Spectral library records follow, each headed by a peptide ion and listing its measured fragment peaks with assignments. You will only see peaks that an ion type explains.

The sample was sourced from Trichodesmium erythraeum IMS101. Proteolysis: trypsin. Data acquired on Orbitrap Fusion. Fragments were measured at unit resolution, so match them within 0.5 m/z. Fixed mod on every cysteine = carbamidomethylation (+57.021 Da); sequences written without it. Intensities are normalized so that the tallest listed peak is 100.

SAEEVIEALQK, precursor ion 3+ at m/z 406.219
131.1 80 a(2)+
147.1 70 y(1)+
159.0 56 b(2)+
257.1 52 y(2)-H2O+
275.1 64 y(2)+
288.1 88 b(3)+
388.2 47 y(3)+
417.1 92 b(4)+
418.2 33 b(4)+ isotope
459.2 55 y(4)+
570.2 31 y(5)-H2O+
588.3 100 y(5)+
589.3 32 y(5)+ isotope
Match confidence: secure, 99%

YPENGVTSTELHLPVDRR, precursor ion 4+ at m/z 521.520
136.1 37 Y immonium
175.1 20 y(1)+
331.2 40 y(2)+
412.6 15 y(10)+++
446.7 28 y(7)++
503.3 47 y(8)++
561.2 32 b(5)+
562.3 13 b(5)+ isotope
567.8 37 y(9)++
618.3 36 y(10)++
624.3 14 y(5)-H2O+
625.3 18 y(5)-NH3+
642.4 22 y(5)+
661.8 51 y(11)++
712.3 100 y(12)++
790.4 16 y(14)++
847.9 16 y(15)++
Match confidence: secure, 99%